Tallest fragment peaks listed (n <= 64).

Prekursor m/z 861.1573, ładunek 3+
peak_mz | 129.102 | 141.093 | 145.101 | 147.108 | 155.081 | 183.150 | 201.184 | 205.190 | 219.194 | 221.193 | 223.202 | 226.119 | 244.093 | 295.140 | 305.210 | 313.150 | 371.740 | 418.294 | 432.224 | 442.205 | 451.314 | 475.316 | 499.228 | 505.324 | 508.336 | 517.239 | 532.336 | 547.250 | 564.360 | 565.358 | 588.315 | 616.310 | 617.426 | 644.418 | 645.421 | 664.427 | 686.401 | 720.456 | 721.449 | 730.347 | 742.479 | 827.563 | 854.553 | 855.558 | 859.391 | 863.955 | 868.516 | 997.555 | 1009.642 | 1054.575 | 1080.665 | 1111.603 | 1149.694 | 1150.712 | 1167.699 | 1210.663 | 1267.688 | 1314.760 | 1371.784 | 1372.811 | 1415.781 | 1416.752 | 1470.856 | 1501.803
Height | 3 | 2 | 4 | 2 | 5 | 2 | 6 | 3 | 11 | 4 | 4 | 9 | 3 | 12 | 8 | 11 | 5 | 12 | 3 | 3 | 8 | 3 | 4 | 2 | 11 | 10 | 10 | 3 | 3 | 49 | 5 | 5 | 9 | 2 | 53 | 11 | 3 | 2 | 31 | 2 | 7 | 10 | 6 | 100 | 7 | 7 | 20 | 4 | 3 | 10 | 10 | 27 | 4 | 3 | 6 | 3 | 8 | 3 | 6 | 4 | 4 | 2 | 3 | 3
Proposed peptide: (itraq8)-IGGIPIPGASFGVGGEFGVGGK(itraq8) (99%)
Elemental formula: C105[13C]14H189N29[15N]2O32 | Matched intensity: 80% | Backbone bonds with an ion: 20 of 21 | Residues whose order the peaks leave open: P7-G8
Matched peaks: 155.081 PG internal, 226.119 PGA internal, 244.093 GGE internal, 305.210 whole tag, 313.150 PGAS internal, 418.294 b1, 451.314 y1, 475.316 b2, 508.336 y2, 517.239 PGASFG internal, 532.336 b3, 565.358 y3, 617.426 a4, 645.421 b4, 664.427 y4, 721.449 y5, 742.479 b5, 827.563 a6, 855.558 b6, 863.955 y16 2+, 868.516 y6, 997.555 y7, 1009.642 b8, 1054.575 y8, 1080.665 b9, 1111.603 y9, 1149.694 b10-H2O, 1167.699 b10, 1210.663 y10, 1267.688 y11, 1314.760 b11, 1371.784 b12, 1470.856 b13, 1501.803 y13

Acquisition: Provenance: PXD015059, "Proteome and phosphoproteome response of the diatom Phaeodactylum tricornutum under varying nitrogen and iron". Sample origin: Phaeodactylum tricornutum. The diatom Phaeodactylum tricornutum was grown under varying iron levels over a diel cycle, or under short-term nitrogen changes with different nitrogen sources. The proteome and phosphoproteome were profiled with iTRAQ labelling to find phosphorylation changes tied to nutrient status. Sample details: material: cells. Digestion protease: trypsin. Acquired on LTQ Orbitrap Velos.